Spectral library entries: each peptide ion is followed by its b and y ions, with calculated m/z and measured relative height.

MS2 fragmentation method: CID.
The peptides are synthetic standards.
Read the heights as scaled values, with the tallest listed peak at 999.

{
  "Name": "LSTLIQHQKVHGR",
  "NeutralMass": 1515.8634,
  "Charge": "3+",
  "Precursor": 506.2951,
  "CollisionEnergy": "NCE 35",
  "mz": [175.119,185.103,201.123,232.140,234.638,298.685,302.171,362.714,369.199,397.232,415.255,431.244,461.261,495.273,525.309,528.339,551.815,574.843,596.363,608.357,643.372,656.398,658.881,702.397,724.421,793.457,861.480,921.515,989.539,1049.610,1148.679],
  "intensity": [39,16,75,21,21,26,27,37,84,58,57,146,31,205,27,25,282,40,46,356,41,29,999,507,21,22,10,6,2,2,1],
  "annotation": ["y1","y3^2","b2","y2","y4^2","y5^2","b3","y6^2","y3","b7^2","b4","y7^2","b8^2","y8^2","b9^2","b5","y9^2","b10^2","y5","y10^2","b11^2","b6","y11^2","y12^2","y6","b7","y7","b8","y8","b9","b10"]
}

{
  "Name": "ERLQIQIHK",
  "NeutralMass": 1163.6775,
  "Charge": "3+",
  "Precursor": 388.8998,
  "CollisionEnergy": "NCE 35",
  "mz": [147.113,199.132,263.161,264.150,284.172,286.151,319.703,320.692,384.722,397.256,399.235,440.274,441.264,509.793,518.325,525.314,527.294,638.398,640.378,766.457,768.436,881.520],
  "intensity": [217,30,92,181,187,65,254,152,6,536,141,80,44,837,19,737,999,276,214,2,61,77],
  "annotation": ["y1","y3^2","y4^2","b4^2","y2","b2","y5^2","b5^2","b6^2","y3","b3","y7^2","b7^2","b8^2","y8^2","y4","b4","y5","b5","y6","b6","b7"]
}

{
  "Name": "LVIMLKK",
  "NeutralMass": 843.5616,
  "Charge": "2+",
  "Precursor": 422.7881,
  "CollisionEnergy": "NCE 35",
  "mz": [147.113,213.160,260.170,275.208,316.712,326.244,366.246,388.292,457.284,519.332,570.368,632.416,698.463,731.485],
  "intensity": [52,268,21,19,103,40,55,63,35,203,50,999,22,67],
  "annotation": ["y1","b2","y4^2","y2","y5^2","b3","y6^2","y3","b4","y4","b5","y5","b6","y6"]
}

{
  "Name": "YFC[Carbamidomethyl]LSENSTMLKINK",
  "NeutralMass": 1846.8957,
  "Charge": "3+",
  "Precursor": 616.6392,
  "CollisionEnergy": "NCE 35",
  "mz": [187.624,261.156,308.213,311.139,374.240,424.257,467.773,471.170,502.335,524.795,584.254,589.316,632.832,671.286,689.374,746.459,769.389,794.381,800.328,842.923,847.507,851.402,914.371,934.539,1001.403,1048.582,1102.451,1233.491,1264.657,1346.576,1377.741,1474.671],
  "intensity": [2,10,4,66,14,8,7,77,18,22,27,58,168,6,290,15,999,6,4,102,10,5,1,4,2,4,2,1,1,1,1,1],
  "annotation": ["y3^2","y2","y5^2","b2","y3","y7^2","y8^2","b3","y4","y9^2","b4","y10^2","y11^2","b5","y12^2","y6","y13^2","b13^2","b6","y14^2","y7","b14^2","b7","y8","b8","y9","b9","b10","y11","b11","y12","b12"]
}

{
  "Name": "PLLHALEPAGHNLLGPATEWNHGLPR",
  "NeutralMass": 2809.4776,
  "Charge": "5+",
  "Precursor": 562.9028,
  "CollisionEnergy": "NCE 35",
  "mz": [175.119,193.132,211.144,221.642,231.147,266.666,272.172,290.172,323.208,324.228,347.193,370.521,379.545,385.256,387.729,394.200,417.560,426.551,436.255,440.233,442.277,445.558,455.254,461.287,471.774,492.949,500.285,504.754,511.956,532.324,544.307,555.278,567.986,568.814,579.336,590.797,604.648,623.655,625.836,639.323,644.683,645.408,647.334,667.834,679.685,682.378,693.379,706.709,722.699,724.376,738.920,744.724,760.394,767.430,774.451,780.918,790.410,809.417,837.939,851.475,867.454,871.504,879.458,879.463,906.469,934.979,942.541,966.521,970.498,999.562,1008.501,1019.024,1083.546,1109.549,1136.621,1213.622,1250.664,1277.639,1334.660,1533.854],
  "intensity": [2,1,19,2,13,41,29,15,105,13,5,11,31,21,403,3,348,187,15,70,44,154,462,57,16,89,17,24,144,107,55,85,2,18,25,65,8,21,76,179,11,46,45,776,999,200,16,4,131,548,95,3,75,173,148,58,1,2,27,7,1,6,13,13,3,8,6,4,2,6,9,2,1,2,1,1,1,1,1,1],
  "annotation": ["y1","y3^2","b2","y4^2","b4^2","b5^2","y2","y5^2","b6^2","b3","y6^2","y9^3","b11^3","y3","b7^2","y10^3","b12^3","y11^3","b8^2","y7^2","y4","y12^3","b13^3","b4","b9^2","b14^3","b10^2","y8^2","b15^3","b5","b16^3","y9^2","b17^3","b11^2","y5","y10^2","y16^3","y17^3","b12^2","y11^2","b19^3","b6","y18^3","y12^2","y19^3","b13^2","y6","b20^3","y20^3","y13^2","b14^2","b21^3","y21^3","b15^2","b7","y14^2","b22^3","b23^3","y15^2","b17^2","y24^3","b8","y7","b25^3","y16^2","y17^2","b9","b19^2","y18^2","b10","y8","y19^2","y20^2","y9","b11","b23^2","b12","y11","y12","b15"]
}

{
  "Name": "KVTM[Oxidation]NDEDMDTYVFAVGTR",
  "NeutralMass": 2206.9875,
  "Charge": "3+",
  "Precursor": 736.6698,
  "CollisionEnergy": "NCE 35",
  "mz": [228.171,252.150,276.167,329.218,333.188,353.165,375.219,432.257,475.200,476.254,503.294,507.274,540.720,590.297,598.234,630.308,648.758,650.362,687.822,705.324,730.289,749.430,752.343,779.824,834.366,853.358,888.876,912.494,938.411,940.396,949.393,966.921,990.919,1013.541,1017.445,1040.453,1080.434,1128.568,1195.461,1259.609,1296.508,1374.636,1459.572,1558.640,1776.745],
  "intensity": [25,37,90,58,304,38,82,280,102,105,286,151,113,184,185,174,593,906,510,926,221,648,139,436,57,557,456,292,999,410,150,339,110,73,230,336,58,31,34,18,78,8,17,16,4],
  "annotation": ["b2","y5^2","y2","b3","y3","b6^2","y7^2","y4","b8^2","b4","y5","y9^2","b9^2","b5","b10^2","y11^2","b11^2","y6","y12^2","b6","b12^2","y7","y13^2","b13^2","b7","b14^2","b15^2","y8","b16^2","y16^2","b8","b17^2","y17^2","y9","b18^2","y18^2","b9","y10","b10","y11","b11","y12","b12","b13","b15"]
}

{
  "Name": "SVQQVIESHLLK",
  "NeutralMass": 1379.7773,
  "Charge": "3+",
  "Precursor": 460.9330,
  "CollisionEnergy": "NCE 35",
  "mz": [147.113,187.108,187.144,255.674,260.197,299.190,315.166,363.711,373.281,420.253,443.225,469.787,504.759,510.340,533.816,542.293,561.301,597.846,617.843,647.380,655.377,726.414,784.420,839.499,938.567,1066.625,1121.595],
  "intensity": [5,86,86,1,7,12,24,18,5,51,37,20,15,6,112,43,5,999,6,11,9,54,2,15,10,1,1],
  "annotation": ["y1","b2","y3^2","y4^2","y2","y5^2","b3","y6^2","y3","y7^2","b4","y8^2","b9^2","y4","y9^2","b5","b10^2","y10^2","b11^2","y11^2","b6","y6","b7","y7","y8","y9","b10"]
}

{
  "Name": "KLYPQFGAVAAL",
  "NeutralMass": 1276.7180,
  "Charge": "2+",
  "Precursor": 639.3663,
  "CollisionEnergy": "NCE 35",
  "mz": [203.139,242.186,274.176,373.245,389.218,405.250,444.282,453.248,501.303,502.302,502.782,538.300,573.819,630.361,648.372,776.430,777.429,834.451,873.483,905.488,1004.556,1036.546,1075.594,1146.631,1149.630],
  "intensity": [49,18,44,38,5,249,12,27,49,79,79,228,999,329,30,20,92,25,402,98,203,37,218,45,3],
  "annotation": ["y2","b2","y3","y4","b6^2","b3","y5","b8^2","y6","b4","b9^2","b10^2","b11^2","b5","y7","y8","b6","b7","y9","b8","b9","y10","b10","b11","y11"]
}

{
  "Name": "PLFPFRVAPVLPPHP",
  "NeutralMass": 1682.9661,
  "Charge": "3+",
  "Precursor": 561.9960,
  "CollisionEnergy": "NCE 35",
  "mz": [211.144,224.121,253.130,280.663,330.197,350.182,358.213,378.724,379.721,414.242,429.255,447.235,455.265,463.777,464.774,513.300,602.334,615.361,619.376,659.388,663.888,667.903,716.429,737.422,756.440,758.435,784.959,793.964,827.477,857.503,926.546,928.540,1025.593,1082.647,1124.661,1237.746,1334.798],
  "intensity": [135,4,14,6,7,24,112,111,33,15,26,165,8,3,144,60,5,19,84,22,369,32,21,999,151,22,90,145,8,12,5,76,2,1,12,14,1],
  "annotation": ["b2","y4^2","y2","y5^2","y6^2","y3","b3","y7^2","b6^2","y8^2","b7^2","y4","b4","y9^2","b8^2","b9^2","b5","y11^2","b11^2","y6","y12^2","b12^2","b13^2","y13^2","y7","b6","b14^2","y14^2","y8","b7","y9","b8","b9","y10","b10","b11","b12"]
}

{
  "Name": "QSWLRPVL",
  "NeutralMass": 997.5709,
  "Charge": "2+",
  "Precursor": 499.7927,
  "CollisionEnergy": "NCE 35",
  "mz": [216.098,231.170,299.208,328.223,336.185,392.247,402.177,434.245,435.763,484.324,515.261,597.408,671.362,768.415,783.488,867.484,870.520],
  "intensity": [60,14,4,527,3,145,83,286,18,999,35,321,110,52,246,25,26],
  "annotation": ["b2","y2","y5^2","y3","b5^2","y6^2","b3","b7^2","y7^2","y4","b4","y5","b5","b6","y6","b7","y7"]
}

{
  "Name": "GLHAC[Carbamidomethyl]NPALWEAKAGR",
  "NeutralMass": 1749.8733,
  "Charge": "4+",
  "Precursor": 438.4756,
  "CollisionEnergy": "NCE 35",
  "mz": [152.092,171.113,175.119,211.122,216.140,232.140,251.658,270.123,273.149,303.178,308.172,310.843,316.180,327.145,366.873,375.671,379.209,404.888,409.219,411.190,431.272,465.761,467.732,481.910,483.575,501.280,502.310,507.254,526.261,527.597,539.240,549.806,565.291,606.828,625.293,631.352,653.282,722.362,760.377,817.432,821.372,934.456],
  "intensity": [1,1,1,7,2,4,73,2,95,9,3,24,15,41,936,189,5,21,216,402,5,999,68,7,5,188,40,2,2,11,29,925,14,5,25,8,107,1,1,1,11,3],
  "annotation": ["y3^2","b2","y1","y6^3","y4^2","y2","y5^2","b5^2","y7^3","y3","b3","y8^3","y6^2","b6^2","y10^3","b7^2","b4","y11^3","y7^2","b8^2","y4","y8^2","b9^2","y13^3","b13^3","y9^2","y5","b14^3","b15^3","y14^3","b5","y10^2","y15^3","y11^2","b11^2","y6","b6","y13^2","b14^2","y7","b8","b9"]
}